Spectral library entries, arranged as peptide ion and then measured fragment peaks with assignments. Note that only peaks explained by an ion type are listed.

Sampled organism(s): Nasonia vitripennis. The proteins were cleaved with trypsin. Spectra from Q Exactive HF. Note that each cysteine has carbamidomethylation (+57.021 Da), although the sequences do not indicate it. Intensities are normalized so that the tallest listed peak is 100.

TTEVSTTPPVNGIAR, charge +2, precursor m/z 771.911
```
175.120 ; intensité 13 y1
185.092 ; intensité 17 b2-18
203.102 ; intensité 8 b2
314.135 ; intensité 26 b3-18
332.145 ; intensité 18 b3
412.242 ; intensité 8 y8^2+
431.215 ; intensité 7 b4
702.323 ; intensité 4 b7-18
726.413 ; intensité 5 y7
823.479 ; intensité 100 y8
924.527 ; intensité 21 y9
1025.579 ; intensité 15 y10
1112.608 ; intensité 37 y11
1211.668 ; intensité 7 y12
```
Est. probability: 99%

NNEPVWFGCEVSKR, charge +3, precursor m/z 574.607
```
120.081 ; intensité 35 immonium F
159.091 ; intensité 52 immonium W
169.133 ; intensité 54 internal PV-28
175.119 ; intensité 24 y1
197.128 ; intensité 50 internal PV
201.123 ; intensité 88 internal EV-28
212.066 ; intensité 49 b2-17
229.093 ; intensité 65 b2
229.116 ; intensité 9 internal EV
286.153 ; intensité 12 internal VW
341.107 ; intensité 27 b3-17
341.147 ; intensité 9 internal NEP
358.135 ; intensité 29 b3
383.204 ; intensité 21 internal PVW
389.697 ; intensité 7 y6^2+
390.247 ; intensité 20 y3
418.207 ; intensité 29 y7^2+
489.313 ; intensité 16 y4
491.742 ; intensité 45 y8^2+
576.262 ; intensité 20 y9-17^2+
584.781 ; intensité 73 y9^2+
618.353 ; intensité 20 y5
634.314 ; intensité 24 y10^2+
682.840 ; intensité 77 y11^2+
738.358 ; intensité 25 y12-18^2+
747.363 ; intensité 15 y12^2+
835.408 ; intensité 100 y7
982.474 ; intensité 77 y8
1168.556 ; intensité 72 y9
```
Est. probability: 99%

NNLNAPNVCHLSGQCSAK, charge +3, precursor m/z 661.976
```
147.113 ; intensité 20 y1
200.139 ; intensité 10 y2-18
201.123 ; intensité 10 y2-17
212.066 ; intensité 29 b2-17
212.102 ; intensité 14 internal PN
228.134 ; intensité 14 internal NL
229.093 ; intensité 63 b2
311.169 ; intensité 9 internal PNV
325.148 ; intensité 14 b3-17
342.177 ; intensité 21 b3
439.192 ; intensité 9 b4-17
465.209 ; intensité 8 y4
606.295 ; intensité 8 b6-18
650.291 ; intensité 12 y6
680.808 ; intensité 8 y12^2+
729.332 ; intensité 100 y13^2+
737.322 ; intensité 33 y7
764.852 ; intensité 34 y14^2+
813.367 ; intensité 8 y15-17^2+
813.870 ; intensité 10 y15-17^2+ M+1
821.873 ; intensité 26 y15^2+
837.419 ; intensité 8 b8
850.412 ; intensité 19 y8
878.418 ; intensité 21 y16^2+
935.438 ; intensité 10 y17^2+
987.467 ; intensité 21 y9
1147.504 ; intensité 22 y10
1246.569 ; intensité 8 y11
```
Est. probability: 99%

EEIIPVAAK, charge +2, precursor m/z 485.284
```
70.066 ; intensité 11 immonium P
72.081 ; intensité 17 immonium V
84.045 ; intensité 6 immonium E-18
84.081 ; intensité 8 immonium K-17
86.097 ; intensité 100 immonium L/I
102.055 ; intensité 7 a1
129.102 ; intensité 21 y1-18
130.086 ; intensité 3 y1-17
143.118 ; intensité 2 internal VA-28
147.112 ; intensité 11 y1
169.133 ; intensité 6 internal PV-28
171.113 ; intensité 2 internal VA
183.149 ; intensité 2 internal IP-28
197.128 ; intensité 8 internal PV
199.180 ; intensité 8 internal II-28
201.124 ; intensité 2 y2-17
211.144 ; intensité 2 internal IP
218.149 ; intensité 6 y2
227.174 ; intensité 3 internal II
231.097 ; intensité 12 a2
241.081 ; intensité 11 b2-18
243.158 ; intensité 4 y5^2+
259.092 ; intensité 16 b2
268.164 ; intensité 13 internal PVA
289.186 ; intensité 17 y3
339.202 ; intensité 13 internal PVAA
354.165 ; intensité 13 b3-18
372.174 ; intensité 4 b3
381.249 ; intensité 2 internal IPVA
388.255 ; intensité 3 y4
598.390 ; intensité 13 y6
711.474 ; intensité 9 y7
```
Est. probability: 99%